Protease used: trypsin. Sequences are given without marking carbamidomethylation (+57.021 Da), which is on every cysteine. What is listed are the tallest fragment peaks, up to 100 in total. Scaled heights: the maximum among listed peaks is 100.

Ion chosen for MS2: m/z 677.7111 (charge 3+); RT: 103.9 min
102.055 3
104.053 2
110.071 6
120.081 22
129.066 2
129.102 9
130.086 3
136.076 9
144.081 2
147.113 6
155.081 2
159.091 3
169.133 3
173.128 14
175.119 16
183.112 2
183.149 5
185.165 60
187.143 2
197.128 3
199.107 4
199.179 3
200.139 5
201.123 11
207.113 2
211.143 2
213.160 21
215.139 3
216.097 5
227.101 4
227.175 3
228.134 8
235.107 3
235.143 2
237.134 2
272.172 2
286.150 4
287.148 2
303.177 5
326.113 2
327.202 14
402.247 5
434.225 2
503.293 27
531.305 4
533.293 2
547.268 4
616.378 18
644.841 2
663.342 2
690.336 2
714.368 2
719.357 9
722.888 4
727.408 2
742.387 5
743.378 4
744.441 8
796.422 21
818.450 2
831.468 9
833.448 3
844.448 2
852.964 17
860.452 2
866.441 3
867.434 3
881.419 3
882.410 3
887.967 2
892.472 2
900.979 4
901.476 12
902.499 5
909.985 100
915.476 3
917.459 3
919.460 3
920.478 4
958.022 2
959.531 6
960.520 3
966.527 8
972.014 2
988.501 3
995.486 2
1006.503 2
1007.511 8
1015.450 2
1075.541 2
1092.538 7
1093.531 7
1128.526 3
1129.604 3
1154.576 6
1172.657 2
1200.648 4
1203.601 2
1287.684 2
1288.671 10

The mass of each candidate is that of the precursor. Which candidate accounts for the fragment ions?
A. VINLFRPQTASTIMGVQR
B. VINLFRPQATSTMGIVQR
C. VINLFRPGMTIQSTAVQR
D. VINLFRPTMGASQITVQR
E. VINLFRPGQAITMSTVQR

D

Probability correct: 99%
What each peak is:
ion	m/z
y_1 +R	175.119
y_2 +Q	303.177
y_3 +V	402.247
y_4 +T	503.293
y_5 +I	616.378
y_6 +Q	744.441
y_7 +S	831.468
y_8 +A	902.499
y_9 +G	959.531
y_12 +PTM	1288.671
y_12 2+	644.841
y_13 2+ +R	722.888
y_14 2+ +F	796.422
y_15 2+ +L	852.964
y_16 2+ +N	909.985
y_17 2+ +I	966.527
b_2 +VI	213.160
b_3 +N	327.202
b_11	1200.648
b_12 +S	1287.684
y_2-NH3	286.150
y_6-NH3	727.408
y_13-NH3 2+	714.368
y_15-NH3 2+	844.448
y_16-H2O 2+	900.979
y_16-NH3 2+	901.476
y_17-NH3 2+	958.022
a_2	185.165
a_11	1172.657
int GA	129.066
int TV-CO	173.128
int TV-H2O	183.112
int IT-CO	187.143
int IT-H2O	197.128
int PT	199.107
int IN-CO	200.139
int TV	201.123
int IT	215.139
int SQ	216.097
int IN	228.134
int NLFR	531.305
immonium M	104.053
immonium F	120.081